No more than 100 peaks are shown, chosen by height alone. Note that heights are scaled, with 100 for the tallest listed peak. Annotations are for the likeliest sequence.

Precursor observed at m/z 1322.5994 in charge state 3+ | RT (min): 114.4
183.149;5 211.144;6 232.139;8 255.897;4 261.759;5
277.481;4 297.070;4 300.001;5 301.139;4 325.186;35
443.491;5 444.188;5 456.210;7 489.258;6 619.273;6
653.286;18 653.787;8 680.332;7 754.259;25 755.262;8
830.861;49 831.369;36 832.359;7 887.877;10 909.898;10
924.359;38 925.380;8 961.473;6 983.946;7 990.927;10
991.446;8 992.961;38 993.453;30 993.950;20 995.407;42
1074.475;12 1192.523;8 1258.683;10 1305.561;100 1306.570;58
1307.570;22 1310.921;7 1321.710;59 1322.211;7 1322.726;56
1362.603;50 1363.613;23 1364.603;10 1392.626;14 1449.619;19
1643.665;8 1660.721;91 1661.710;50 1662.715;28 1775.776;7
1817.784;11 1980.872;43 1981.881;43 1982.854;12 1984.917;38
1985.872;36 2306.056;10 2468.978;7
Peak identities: 232.139: y2; 754.259: y6; 924.359: y8; 995.407: y9; 1305.561: y13; 653.286: y13(2+); 1392.626: y14; 1449.619: y15; 1660.721: y17; 830.861: y17(2+); 887.877: y18(2+); 1984.917: y20; 992.961: y20(2+); 1074.475: y21(2+); 961.473: b9; 1362.603: b13; 1817.784: b17; 1980.872: b18; 990.927: b18(2+); 1643.665: y17-NH3; 983.946: y20-H2O(2+); 183.149: int. PL-CO; 211.144: int. PL; 325.186: int. PLN; 456.210: int. PTEQ; 619.273: int. PTEQY; 653.787: y13(2+) M+1; 755.262: y6 M+1; 831.369: y17(2+) M+1; 1306.570: y13 M+1; 1307.570: y13 M+2; 1363.613: b13 M+1; 1981.881: b18 M+1
Putative peptide: GLAPLHWADDDGNPTEQYPLNPNGSPGGVAGIC[Carbamidomethyl]SC[Carbamidomethyl]DGR with an M+1 precursor 90%
Mods: carbamidomethylation on C33 and carbamidomethylation on C35; Elemental formula: C167H250N50O59S2; Monoisotopic mass: 3963.7541 Da; Intensity explained: 67%; Backbone bonds with an ion: 13 of 37; Organism: Homo sapiens

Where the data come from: Material from Homo sapiens was analysed. The digest was prepared with trypsin. Fragmentation type: HCD.